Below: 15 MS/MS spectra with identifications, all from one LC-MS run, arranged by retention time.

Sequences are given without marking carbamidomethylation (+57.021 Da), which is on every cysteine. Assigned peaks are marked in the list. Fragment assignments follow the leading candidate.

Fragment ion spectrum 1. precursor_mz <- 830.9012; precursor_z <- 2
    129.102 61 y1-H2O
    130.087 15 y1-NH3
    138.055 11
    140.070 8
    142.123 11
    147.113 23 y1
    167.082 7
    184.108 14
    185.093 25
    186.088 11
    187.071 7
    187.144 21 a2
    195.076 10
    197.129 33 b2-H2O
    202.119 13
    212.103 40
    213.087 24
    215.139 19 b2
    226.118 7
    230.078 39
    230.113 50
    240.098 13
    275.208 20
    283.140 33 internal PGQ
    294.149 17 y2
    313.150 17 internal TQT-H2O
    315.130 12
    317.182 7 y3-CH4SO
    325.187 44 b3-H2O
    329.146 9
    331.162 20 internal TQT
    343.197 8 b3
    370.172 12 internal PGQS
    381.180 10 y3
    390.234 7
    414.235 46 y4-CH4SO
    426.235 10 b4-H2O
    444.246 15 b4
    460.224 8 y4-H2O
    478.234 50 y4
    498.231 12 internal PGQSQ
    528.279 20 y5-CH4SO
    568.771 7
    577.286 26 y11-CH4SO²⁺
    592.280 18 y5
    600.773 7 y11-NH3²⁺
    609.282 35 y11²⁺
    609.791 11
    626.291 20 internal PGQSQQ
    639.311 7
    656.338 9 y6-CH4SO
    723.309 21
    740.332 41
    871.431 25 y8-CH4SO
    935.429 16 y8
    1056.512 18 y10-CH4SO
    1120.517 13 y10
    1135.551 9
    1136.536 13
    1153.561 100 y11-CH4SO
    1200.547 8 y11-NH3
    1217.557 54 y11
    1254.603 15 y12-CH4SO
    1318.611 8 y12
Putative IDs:
1. LTQTPGQSQQNPSM(+15.99)K | very strong

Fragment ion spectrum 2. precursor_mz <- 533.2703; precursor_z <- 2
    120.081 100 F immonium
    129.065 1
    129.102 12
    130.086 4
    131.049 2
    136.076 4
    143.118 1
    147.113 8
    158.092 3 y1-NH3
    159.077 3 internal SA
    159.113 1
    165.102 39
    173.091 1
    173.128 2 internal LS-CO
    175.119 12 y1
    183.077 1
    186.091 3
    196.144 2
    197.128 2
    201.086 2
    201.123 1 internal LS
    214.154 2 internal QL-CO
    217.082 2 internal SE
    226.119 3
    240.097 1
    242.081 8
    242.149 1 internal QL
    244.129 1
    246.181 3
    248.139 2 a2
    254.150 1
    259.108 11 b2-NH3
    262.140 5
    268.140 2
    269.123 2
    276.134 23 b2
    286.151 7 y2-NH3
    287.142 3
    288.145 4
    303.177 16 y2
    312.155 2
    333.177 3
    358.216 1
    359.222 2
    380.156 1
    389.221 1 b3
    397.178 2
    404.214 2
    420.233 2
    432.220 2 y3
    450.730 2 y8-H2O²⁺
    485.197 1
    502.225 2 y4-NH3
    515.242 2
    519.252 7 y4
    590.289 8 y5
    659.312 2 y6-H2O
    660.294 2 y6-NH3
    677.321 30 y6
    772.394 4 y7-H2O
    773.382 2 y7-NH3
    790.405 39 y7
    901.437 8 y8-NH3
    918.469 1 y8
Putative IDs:
1. FQLSASEQR | very strong

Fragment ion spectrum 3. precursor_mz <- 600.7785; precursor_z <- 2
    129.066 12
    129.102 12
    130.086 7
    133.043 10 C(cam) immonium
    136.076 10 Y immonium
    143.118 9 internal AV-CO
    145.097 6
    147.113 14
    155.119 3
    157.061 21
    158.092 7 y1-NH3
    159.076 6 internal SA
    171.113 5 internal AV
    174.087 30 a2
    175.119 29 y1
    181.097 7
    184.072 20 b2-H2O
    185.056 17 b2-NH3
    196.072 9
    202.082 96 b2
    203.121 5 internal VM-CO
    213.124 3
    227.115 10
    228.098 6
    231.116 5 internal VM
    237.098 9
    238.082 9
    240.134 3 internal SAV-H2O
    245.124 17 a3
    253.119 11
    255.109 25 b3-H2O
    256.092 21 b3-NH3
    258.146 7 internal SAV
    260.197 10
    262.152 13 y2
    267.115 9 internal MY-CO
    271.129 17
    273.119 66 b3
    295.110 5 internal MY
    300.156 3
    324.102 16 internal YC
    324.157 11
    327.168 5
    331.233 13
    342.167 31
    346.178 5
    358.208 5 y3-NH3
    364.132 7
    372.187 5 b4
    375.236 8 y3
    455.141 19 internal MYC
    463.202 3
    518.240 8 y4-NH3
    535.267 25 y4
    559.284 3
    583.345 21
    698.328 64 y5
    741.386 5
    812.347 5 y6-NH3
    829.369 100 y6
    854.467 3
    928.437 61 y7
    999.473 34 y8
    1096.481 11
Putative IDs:
1. NSAVMYCISR | very strong

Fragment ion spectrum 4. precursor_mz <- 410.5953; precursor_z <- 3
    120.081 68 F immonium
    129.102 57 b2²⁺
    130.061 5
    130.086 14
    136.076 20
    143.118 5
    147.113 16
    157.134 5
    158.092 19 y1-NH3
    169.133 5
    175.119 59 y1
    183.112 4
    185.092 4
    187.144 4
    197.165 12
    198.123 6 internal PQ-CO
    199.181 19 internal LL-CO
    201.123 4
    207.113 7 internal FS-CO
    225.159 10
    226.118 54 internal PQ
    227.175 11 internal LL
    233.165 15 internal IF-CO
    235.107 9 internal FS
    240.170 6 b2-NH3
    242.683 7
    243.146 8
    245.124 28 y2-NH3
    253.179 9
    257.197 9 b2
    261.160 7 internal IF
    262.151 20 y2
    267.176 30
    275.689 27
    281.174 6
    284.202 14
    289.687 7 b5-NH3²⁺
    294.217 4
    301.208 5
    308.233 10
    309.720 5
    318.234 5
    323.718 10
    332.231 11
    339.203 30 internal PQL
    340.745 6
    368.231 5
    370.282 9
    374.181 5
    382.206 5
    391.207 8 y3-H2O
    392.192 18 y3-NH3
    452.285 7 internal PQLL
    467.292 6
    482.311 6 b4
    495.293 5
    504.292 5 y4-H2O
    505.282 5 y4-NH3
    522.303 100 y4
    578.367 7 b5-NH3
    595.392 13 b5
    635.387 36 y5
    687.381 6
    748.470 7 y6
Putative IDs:
1. KKPQLLIFSR | very strong

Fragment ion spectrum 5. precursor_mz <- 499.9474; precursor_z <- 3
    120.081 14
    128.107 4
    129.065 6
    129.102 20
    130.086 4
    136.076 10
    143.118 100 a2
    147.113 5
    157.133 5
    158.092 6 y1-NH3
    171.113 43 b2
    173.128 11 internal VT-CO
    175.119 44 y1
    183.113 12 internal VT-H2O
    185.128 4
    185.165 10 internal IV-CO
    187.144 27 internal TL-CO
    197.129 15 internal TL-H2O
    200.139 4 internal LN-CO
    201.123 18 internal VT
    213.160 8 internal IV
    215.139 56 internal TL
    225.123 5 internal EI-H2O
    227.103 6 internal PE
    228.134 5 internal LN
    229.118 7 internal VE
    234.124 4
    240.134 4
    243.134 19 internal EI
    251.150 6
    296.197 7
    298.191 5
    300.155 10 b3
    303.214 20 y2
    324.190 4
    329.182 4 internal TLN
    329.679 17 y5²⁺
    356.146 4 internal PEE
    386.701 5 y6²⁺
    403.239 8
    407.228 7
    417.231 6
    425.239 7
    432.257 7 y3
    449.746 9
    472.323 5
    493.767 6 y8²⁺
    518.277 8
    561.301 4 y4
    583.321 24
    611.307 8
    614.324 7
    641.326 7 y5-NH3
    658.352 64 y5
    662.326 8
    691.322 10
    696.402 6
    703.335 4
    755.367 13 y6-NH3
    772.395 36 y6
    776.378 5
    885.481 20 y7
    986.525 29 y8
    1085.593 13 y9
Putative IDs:
1. AVEIVTLNPEEKR | very strong

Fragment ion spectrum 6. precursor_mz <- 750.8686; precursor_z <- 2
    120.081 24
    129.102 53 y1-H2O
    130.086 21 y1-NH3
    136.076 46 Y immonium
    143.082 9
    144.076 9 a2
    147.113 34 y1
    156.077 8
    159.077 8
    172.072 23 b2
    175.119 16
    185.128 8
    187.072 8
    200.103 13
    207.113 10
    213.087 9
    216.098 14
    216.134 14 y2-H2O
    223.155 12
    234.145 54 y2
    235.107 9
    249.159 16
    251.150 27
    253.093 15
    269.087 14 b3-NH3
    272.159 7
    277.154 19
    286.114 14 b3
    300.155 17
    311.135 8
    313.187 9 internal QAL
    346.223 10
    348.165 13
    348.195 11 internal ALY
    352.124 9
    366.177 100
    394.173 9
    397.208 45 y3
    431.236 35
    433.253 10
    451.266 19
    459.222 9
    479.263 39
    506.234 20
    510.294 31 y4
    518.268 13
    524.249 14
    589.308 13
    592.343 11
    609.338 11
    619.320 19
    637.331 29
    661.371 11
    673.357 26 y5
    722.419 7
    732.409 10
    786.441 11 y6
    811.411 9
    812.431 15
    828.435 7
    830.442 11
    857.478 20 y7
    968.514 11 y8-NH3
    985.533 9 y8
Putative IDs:
1. NGNTEQALYLYSK | very strong

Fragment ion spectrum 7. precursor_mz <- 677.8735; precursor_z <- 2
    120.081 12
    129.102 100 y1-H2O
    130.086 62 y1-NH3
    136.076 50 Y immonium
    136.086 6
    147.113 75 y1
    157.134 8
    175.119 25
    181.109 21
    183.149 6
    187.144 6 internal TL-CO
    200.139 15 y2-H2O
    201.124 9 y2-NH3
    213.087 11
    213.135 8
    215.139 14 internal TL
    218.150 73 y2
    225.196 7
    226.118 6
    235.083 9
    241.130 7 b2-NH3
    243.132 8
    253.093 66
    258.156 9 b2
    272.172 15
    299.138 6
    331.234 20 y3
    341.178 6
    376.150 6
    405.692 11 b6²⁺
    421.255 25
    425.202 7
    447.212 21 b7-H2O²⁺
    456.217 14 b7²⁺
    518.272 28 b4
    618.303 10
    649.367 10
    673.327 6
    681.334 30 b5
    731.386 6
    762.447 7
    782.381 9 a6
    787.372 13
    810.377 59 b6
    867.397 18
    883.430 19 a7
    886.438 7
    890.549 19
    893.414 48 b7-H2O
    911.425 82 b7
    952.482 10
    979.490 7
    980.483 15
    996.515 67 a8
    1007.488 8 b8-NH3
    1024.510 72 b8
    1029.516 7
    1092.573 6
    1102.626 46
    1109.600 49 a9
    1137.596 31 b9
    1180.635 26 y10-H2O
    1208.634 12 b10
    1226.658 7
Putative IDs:
1. RTPYYETLLAK | very strong
Likely also present: FAHYVITSQVVNSANEPR (3+), giving 175.119 is y1 | 272.172 is y2 | 618.303 is b5 | 673.327 is y6 | 731.386 is b6 | 787.372 is y7 | 886.438 is y8

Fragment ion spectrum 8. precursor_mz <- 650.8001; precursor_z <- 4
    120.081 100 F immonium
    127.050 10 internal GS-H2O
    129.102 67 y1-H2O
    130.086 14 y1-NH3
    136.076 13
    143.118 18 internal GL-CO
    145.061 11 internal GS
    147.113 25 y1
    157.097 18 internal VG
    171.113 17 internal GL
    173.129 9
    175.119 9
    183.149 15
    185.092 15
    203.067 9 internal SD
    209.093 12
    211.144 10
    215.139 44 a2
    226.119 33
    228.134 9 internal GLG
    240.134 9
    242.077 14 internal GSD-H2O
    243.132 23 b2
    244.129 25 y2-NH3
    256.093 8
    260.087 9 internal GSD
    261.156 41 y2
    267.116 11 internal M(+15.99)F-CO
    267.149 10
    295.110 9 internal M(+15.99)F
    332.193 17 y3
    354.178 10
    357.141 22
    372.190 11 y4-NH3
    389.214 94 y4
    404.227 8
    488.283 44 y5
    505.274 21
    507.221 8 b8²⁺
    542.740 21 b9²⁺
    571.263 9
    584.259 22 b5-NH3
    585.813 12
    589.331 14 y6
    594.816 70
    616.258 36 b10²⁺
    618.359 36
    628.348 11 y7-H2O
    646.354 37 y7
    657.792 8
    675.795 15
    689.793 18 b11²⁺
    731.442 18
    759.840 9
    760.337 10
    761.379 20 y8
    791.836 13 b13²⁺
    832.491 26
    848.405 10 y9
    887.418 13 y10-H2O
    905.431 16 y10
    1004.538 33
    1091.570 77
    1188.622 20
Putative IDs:
1. LEDKDM(+15.99)HQAM(+15.99)FFGLGSDGTVGANK | very strong
Likely also present: IPSGDTILTAGTR (2+), giving 175.119 is y1 | 211.144 is b2 | 404.227 is y4 | 505.274 is y5 | 618.359 is y6 | 731.442 is y7 | 832.491 is y8 | 1004.538 is y10 | 1091.570 is y11 | 1188.622 is y12

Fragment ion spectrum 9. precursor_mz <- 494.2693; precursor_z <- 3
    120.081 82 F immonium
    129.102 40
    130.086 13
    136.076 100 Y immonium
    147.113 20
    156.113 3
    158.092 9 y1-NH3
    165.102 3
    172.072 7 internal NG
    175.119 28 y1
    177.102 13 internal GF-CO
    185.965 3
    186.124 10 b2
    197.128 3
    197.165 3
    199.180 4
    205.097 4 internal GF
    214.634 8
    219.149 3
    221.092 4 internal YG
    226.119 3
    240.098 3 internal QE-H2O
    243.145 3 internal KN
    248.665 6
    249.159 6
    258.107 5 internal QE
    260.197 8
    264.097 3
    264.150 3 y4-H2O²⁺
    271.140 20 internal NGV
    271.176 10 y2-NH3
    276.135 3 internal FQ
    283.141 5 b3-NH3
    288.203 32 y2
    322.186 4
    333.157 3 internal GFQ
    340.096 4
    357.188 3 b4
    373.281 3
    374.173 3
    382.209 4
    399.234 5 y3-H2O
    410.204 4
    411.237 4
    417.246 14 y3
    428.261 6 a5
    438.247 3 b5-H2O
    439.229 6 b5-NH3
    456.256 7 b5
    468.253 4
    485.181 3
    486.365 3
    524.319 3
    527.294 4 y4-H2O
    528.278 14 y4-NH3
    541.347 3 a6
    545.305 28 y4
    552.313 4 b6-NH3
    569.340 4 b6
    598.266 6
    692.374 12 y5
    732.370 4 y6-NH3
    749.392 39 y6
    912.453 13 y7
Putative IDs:
1. GKNGVIYGFQELR | very strong

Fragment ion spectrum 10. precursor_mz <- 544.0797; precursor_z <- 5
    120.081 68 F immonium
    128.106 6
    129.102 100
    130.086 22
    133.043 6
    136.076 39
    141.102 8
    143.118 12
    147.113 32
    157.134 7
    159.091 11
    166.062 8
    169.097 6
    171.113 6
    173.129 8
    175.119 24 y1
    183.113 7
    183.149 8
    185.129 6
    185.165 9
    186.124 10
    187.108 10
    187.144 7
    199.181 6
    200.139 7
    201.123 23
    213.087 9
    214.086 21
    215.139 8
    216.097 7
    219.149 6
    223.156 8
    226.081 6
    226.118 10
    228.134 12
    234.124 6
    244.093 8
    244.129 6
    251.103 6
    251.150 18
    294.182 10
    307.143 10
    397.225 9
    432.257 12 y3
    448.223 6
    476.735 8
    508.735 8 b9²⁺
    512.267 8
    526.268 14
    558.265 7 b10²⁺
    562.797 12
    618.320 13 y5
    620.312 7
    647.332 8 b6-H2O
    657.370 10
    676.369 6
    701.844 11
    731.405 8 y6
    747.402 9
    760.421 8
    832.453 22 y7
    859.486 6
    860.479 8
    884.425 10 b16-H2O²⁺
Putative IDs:
1. HGKDINFM(+15.99)GVIVTNENVTLADKER | strong

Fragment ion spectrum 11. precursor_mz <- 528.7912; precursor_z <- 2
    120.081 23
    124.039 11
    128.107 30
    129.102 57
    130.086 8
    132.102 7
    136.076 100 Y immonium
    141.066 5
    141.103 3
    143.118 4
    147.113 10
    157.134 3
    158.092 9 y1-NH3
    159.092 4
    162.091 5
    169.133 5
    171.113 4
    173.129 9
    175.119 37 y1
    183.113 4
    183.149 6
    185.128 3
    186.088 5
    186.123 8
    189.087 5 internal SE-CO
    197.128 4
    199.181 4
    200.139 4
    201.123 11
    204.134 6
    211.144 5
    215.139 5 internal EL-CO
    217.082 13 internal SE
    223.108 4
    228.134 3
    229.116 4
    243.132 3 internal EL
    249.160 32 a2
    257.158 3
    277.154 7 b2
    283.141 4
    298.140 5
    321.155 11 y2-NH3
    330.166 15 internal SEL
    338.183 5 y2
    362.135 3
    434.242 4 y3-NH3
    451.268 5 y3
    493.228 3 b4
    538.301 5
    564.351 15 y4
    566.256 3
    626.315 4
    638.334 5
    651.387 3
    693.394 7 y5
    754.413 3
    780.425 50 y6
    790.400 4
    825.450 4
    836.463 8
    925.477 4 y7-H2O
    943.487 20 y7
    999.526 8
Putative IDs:
1. IYSELLYR | very strong

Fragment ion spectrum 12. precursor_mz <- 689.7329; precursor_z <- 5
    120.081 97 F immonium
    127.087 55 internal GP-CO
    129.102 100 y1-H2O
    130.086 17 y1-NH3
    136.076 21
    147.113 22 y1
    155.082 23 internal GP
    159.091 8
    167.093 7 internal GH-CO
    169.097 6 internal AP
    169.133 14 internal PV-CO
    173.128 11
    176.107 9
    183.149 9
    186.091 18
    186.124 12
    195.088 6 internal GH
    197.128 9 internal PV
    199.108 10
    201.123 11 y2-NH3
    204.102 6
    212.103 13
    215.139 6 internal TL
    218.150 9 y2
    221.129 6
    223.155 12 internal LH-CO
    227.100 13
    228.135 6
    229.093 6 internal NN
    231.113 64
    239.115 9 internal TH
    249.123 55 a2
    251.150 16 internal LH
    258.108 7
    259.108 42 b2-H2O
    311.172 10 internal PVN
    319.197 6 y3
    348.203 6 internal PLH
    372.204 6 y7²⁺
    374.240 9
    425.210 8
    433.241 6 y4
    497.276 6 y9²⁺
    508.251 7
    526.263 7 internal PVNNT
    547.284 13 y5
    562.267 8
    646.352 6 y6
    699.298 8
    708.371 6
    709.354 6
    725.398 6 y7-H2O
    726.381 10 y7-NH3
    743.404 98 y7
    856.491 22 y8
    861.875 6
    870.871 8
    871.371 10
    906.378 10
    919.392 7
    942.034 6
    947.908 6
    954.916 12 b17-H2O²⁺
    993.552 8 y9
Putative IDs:
1. EFGPPETHTLMFGHMDVEDAPLHLPVNNTAK | strong

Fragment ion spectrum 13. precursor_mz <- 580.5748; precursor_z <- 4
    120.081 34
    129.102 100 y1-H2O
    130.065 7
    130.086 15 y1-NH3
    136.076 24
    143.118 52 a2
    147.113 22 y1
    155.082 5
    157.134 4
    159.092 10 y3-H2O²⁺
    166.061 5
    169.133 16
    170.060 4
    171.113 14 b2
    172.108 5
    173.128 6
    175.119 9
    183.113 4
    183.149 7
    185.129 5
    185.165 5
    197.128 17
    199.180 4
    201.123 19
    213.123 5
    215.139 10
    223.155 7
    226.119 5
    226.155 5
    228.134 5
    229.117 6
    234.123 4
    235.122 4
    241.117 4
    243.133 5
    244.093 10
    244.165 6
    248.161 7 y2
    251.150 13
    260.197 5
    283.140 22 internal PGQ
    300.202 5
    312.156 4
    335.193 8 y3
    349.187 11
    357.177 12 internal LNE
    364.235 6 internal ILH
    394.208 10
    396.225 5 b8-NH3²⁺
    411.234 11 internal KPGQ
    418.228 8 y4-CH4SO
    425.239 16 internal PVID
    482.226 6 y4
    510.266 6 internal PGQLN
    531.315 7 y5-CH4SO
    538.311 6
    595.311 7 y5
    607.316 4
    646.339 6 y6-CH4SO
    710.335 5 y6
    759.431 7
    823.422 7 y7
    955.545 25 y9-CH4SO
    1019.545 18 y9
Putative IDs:
1. AVKPGQLNEILHPVIDIM(+15.99)STK | strong

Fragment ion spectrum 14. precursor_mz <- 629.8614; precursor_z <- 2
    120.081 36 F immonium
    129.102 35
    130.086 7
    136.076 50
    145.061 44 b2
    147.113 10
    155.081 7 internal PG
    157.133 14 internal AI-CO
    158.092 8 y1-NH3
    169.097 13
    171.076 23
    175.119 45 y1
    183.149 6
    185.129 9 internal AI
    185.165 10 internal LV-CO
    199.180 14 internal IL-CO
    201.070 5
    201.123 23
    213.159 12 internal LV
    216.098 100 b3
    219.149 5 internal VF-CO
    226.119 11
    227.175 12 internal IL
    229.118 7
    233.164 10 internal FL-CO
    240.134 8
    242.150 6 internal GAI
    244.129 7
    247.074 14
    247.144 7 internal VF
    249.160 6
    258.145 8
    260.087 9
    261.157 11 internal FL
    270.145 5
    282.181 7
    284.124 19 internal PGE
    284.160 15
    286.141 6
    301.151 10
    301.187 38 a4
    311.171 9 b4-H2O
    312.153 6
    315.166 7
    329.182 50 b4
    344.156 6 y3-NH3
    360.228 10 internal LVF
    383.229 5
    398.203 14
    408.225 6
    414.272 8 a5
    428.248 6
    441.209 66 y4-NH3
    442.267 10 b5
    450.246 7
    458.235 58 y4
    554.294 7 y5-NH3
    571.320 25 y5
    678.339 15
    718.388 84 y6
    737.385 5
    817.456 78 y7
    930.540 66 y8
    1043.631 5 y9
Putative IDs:
1. SGAILVFLPGER | very strong

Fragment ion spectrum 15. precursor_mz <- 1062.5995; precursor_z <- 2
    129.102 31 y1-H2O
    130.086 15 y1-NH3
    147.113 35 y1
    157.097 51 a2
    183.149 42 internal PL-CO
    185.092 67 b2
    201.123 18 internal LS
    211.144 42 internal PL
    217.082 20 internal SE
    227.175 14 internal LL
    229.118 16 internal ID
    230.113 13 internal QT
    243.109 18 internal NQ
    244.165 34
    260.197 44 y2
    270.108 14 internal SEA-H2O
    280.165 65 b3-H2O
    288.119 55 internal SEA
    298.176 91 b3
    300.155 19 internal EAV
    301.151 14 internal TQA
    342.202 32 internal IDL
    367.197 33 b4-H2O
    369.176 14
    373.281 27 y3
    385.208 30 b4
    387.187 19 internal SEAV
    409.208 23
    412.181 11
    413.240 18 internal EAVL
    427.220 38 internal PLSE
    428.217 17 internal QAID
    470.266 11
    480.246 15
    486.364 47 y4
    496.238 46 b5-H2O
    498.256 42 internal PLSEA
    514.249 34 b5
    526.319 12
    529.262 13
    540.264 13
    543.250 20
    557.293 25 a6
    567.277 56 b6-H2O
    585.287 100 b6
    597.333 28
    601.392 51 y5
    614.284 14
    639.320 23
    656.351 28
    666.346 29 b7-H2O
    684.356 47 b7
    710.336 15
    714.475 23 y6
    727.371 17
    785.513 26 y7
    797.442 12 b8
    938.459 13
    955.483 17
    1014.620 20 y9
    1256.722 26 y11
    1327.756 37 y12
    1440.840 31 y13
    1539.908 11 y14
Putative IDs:
1. SPLSEAVLANQTQAIDLLLK | very strong

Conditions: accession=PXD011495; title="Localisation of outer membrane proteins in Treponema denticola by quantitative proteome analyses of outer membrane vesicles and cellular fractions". Biological source: Treponema denticola ATCC 35405. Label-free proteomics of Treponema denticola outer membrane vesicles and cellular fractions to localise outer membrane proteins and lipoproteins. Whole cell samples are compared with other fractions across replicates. Experimental condition: strain: ATCC 35405. The enzyme used for digestion was trypsin. Tandem mass spectra were obtained on Q Exactive.